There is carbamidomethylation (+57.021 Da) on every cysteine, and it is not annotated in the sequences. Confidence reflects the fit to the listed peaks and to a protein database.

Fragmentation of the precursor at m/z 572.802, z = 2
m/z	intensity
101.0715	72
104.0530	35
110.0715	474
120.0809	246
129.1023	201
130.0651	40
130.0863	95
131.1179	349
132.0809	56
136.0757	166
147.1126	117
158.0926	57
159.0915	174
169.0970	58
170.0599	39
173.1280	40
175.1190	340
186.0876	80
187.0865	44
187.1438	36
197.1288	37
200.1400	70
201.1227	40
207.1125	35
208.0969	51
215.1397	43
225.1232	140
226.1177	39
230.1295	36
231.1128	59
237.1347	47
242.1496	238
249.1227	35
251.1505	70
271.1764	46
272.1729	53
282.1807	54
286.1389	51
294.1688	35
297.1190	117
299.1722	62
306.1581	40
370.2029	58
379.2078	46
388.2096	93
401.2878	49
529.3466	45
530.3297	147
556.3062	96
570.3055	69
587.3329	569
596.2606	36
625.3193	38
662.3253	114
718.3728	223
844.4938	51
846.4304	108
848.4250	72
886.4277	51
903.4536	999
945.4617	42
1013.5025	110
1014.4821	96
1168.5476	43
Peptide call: LQGQMPALMR (confidence 99%)
Monoisotopic mass: 1143.5893 Da; Bonds covered: 6 of 9; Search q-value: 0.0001; Protein: Probable ATP-dependent RNA helicase DDX28 (DDX28, Q9NUL7); Protein positions: 427-436; Neutral mass: 1143.589 Da
Labelled peaks:
175.1190 y1
306.1581 y2
587.3329 y5
294.1688 y5^2
718.3728 y6
846.4304 y7
903.4536 y8
242.1496 b2
299.1722 b3
158.0926 y1-17
570.3055 y5-17
886.4277 y8-17
1014.4821 y9-17
225.1232 b2-17
271.1764 a3
169.0970 internal-PA
186.0876 internal-QG
282.1807 internal-PAL
101.0715 Imm-Q
104.0530 Imm-M

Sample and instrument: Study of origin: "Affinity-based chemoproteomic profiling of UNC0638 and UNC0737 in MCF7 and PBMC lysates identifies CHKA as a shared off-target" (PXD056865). The biological material was derived from Homo sapiens. Conditions of this sample: strain: MCF7; material: whole cell lysate; extract: affinity pull-down on immobilised UNC0965 (biotinylated UNC0638). Digestion was done with trypsin. The instrument in this experiment was Q Exactive. Fragments with a clear isotope pattern were recalculated as singly charged ions.